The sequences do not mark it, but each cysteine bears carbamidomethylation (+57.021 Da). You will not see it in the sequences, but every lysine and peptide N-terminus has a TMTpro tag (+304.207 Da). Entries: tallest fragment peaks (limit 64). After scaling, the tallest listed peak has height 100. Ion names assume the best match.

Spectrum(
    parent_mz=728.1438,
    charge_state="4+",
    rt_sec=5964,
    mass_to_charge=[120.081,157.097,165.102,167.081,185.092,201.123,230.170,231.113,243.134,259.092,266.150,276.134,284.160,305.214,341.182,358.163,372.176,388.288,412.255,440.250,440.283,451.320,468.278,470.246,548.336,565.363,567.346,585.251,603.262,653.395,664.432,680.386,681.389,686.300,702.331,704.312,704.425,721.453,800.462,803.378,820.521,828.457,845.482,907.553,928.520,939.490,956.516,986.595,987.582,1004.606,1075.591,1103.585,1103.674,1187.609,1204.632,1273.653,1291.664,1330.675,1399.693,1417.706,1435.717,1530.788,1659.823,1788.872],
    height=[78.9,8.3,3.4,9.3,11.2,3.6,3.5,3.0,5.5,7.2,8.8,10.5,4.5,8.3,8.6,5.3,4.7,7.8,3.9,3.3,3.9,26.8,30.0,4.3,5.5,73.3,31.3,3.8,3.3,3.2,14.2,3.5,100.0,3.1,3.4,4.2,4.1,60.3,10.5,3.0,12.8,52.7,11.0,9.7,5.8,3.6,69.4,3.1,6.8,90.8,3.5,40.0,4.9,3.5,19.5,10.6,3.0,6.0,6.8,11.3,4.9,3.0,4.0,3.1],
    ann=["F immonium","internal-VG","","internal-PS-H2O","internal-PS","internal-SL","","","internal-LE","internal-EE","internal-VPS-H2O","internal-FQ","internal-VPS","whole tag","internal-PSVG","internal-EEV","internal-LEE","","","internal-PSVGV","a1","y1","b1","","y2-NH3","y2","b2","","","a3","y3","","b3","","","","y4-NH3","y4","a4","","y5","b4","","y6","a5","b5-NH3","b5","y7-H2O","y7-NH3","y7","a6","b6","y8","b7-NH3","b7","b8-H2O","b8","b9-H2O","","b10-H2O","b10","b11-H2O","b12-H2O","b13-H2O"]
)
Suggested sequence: YVNFQFTSGSLEEVPSVGVNK [high]
Modified residues: only the fixed ones; Calculated mass: 2908.5468 Da; Intensity explained: 93%; Protein: Biliverdin reductase A (Blvra, P46844); Organism: Rattus norvegicus; Precursor neutral mass: 2908.546 Da

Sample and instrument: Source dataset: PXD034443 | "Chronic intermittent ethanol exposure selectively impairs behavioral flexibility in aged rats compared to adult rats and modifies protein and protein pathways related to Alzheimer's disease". Source species: Rattus norvegicus. The sample: material: hippocampus; time: young adult (8 weeks old at start); tmt mix: ethanol gavage and water gavage rats; fraction: 8. The protein sample was treated with trypsin for digestion. The mass spectrometer was Q Exactive HF.